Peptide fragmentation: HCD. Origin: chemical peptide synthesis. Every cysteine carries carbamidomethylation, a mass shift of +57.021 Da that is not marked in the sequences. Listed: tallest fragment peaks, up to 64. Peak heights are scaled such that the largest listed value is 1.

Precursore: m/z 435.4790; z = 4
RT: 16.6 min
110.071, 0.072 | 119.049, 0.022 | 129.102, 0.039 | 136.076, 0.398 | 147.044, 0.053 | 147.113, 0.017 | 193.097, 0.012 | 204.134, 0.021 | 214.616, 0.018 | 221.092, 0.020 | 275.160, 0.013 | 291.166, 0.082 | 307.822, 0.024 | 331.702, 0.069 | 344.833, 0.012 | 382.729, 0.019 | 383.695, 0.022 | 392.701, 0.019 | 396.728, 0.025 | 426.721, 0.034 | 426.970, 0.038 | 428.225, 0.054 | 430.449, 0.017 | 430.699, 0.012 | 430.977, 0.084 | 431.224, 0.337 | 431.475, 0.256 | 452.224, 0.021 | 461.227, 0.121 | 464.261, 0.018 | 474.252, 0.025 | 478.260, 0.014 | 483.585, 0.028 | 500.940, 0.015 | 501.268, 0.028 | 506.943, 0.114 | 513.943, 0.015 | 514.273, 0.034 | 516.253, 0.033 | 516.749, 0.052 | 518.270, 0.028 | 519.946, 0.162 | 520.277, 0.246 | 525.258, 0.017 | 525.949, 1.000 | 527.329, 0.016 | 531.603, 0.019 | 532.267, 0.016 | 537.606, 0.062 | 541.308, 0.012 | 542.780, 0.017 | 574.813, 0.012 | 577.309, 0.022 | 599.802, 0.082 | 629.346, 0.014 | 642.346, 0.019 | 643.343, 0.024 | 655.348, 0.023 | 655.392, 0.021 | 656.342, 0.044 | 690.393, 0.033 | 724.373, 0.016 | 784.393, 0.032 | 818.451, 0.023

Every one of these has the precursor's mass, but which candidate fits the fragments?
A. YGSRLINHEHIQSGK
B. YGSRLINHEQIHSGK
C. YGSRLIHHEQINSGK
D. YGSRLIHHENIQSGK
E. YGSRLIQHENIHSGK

The answer is E, YGSRLIQHENIHSGK. b and y ions matched: 11 for A, 16 for B, 11 for C, 11 for D and 24 for E.

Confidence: high, 99%
Ion assignments: 525.949 y14+++; 136.076 immonium Y; 431.224 p-NH3++++; 431.475 p-NH3++++ 13C; 461.227 y8++; 506.943 y13+++; 430.977 p-H2O++++; 291.166 y3+; 599.802 b10++; 110.071 immonium H; 428.225 y4+; 516.749 y9-NH3++; 656.342 b11++; 129.102 y1-H2O+; 690.393 b6+; 516.253 y9-H2O++; 784.393 y7+; 483.585 b12+++; 307.822 y8+++; 818.451 b7+; 655.348 y6+; 383.695 y7-H2O++; 577.309 b5+; 204.134 y2+; 452.224 y8-H2O++; 221.092 b2+; 531.603 b14+++; 392.701 y7++; 214.616 y4++; 525.258 y9++; 542.780 b9++; 147.113 y1+; 478.260 b8++; 541.308 y5+; 193.097 a2+